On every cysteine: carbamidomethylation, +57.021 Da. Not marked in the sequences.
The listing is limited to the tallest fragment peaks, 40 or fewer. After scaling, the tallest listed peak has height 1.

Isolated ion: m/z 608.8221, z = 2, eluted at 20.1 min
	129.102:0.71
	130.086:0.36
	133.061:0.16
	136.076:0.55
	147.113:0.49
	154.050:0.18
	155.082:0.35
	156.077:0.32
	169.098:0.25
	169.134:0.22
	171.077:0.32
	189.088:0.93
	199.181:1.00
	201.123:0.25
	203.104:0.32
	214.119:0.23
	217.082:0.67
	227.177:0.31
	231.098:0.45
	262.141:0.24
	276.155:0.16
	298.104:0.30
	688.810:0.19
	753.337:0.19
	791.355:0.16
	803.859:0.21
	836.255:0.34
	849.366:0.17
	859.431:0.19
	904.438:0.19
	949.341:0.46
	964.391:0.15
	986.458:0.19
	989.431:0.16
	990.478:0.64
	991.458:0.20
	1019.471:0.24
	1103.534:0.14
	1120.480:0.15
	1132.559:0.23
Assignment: IIMNNNIQEK 99%
Modifications: none
Elemental formula: C51H89N15O17S
Theoretical neutral mass: 1215.6282 Da
Precursor error: +1.2 ppm
Intensity explained: 31%
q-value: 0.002
Fragment matches:
y1 +K 147.113
y2 +E 276.155
y7 859.431
y8 +M 990.478
y9 +I 1103.534
b2 +II 227.177
y1-18 129.102
y1-17 130.086
a2 199.181
Likely co-fragmented peptide: SETEEDLDLERDEDK (3+, m/z 608.27): b2 217.082, y2 262.141, y6 791.355, y7 904.438, y8 1019.471, y9 1132.559

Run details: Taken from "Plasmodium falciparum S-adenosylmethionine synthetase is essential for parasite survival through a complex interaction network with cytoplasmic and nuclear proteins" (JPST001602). Sample details: organism: Plasmodium falciparum; strain: NF54; extract: streptavidin pull-down of biotinylated proteins; method: nanoLC-MS/MS Orbitrap Exploris 480 DDA positive mode. The digest was prepared with trypsin. The peptide ions were fragmented by HCD.